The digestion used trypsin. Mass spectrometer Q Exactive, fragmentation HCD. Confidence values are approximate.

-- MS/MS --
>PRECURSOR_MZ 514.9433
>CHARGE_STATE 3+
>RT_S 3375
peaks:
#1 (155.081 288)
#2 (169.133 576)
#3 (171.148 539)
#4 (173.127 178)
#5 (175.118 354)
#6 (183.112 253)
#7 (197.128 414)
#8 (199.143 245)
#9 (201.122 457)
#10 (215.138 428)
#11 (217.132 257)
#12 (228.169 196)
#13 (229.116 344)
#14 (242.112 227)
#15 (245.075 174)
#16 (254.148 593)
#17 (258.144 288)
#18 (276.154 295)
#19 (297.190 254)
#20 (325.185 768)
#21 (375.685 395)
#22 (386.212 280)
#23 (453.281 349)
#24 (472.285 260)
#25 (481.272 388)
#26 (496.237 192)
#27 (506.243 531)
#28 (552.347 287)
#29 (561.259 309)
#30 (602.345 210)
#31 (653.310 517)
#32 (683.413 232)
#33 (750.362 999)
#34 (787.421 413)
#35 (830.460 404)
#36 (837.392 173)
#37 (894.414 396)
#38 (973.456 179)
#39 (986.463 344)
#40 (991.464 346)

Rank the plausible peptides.
#1 VKPVGAPGSPFTEEK - secure, 99%

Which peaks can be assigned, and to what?
b2 228.169
internal-PGS 242.112
internal-PVG 254.148
y2-H2O 258.144
y2 276.154
internal-PVGA 325.185
y6^2 375.685
y9^2 496.237
y4 506.243
b6 552.347
y5 653.310
y6 750.362
y7 837.392
y8 894.414
y9-H2O 973.456
y9 991.464

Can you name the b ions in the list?
b2 and b6.

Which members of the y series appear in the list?
y2, y4, y5, y6, y7, y8 and y9.